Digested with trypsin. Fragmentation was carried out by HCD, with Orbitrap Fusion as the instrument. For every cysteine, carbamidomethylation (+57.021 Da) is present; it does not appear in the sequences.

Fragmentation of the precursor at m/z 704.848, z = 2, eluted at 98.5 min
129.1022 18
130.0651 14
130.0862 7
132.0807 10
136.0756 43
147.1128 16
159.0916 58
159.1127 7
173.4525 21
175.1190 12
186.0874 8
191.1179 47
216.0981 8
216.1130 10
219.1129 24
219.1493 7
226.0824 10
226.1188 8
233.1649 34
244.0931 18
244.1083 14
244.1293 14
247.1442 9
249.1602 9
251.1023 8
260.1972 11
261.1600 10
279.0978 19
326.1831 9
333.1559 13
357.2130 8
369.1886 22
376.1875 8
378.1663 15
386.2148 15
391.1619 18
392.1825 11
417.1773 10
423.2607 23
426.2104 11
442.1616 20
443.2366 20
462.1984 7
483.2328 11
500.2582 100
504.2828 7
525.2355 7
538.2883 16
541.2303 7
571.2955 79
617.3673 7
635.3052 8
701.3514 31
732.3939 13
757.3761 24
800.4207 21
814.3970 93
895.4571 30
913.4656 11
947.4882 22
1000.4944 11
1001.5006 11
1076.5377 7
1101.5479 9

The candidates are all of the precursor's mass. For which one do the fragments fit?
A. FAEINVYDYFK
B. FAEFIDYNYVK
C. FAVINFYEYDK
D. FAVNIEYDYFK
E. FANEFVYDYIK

Answer: E
Compare the matched b and y ions: 2 for A, 2 for B, 2 for C, 2 for D and 11 for E.

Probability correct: 0.90
Assigned peaks: y1-H2O (129.1022) | y1-NH3 (130.0862) | Y immonium (136.0756) | y1 (147.1128) | a2 (191.1179) | b2 (219.1129) | y2 (260.1972) | b3 (333.1559) | int. VYD (378.1663) | int. NEF (391.1619) | int. DYI (392.1825) | y3 (423.2607) | int. YDY (442.1616) | b4 (462.1984) | int. FVYD (525.2355) | y4 (538.2883) | int. VYDY (541.2303) | y5 (701.3514) | y6 (800.4207) | y7 (947.4882) | y8 (1076.5377)
Probably co-isolated: FIDKIDYITSVGWAGGPGGR (3+, m/z 703.70): y1 (175.1190) | b2 (261.1600) | b3 (376.1875) | y4 (386.2148) | y5 (443.2366) | y6 (500.2582) | b4 (504.2828) | y7 (571.2955) | b5 (617.3673) | b6 (732.3939) | y8 (757.3761) | y9 (814.3970) | b7 (895.4571) | y10 (913.4656) | y11 (1000.4944) | y12 (1101.5479)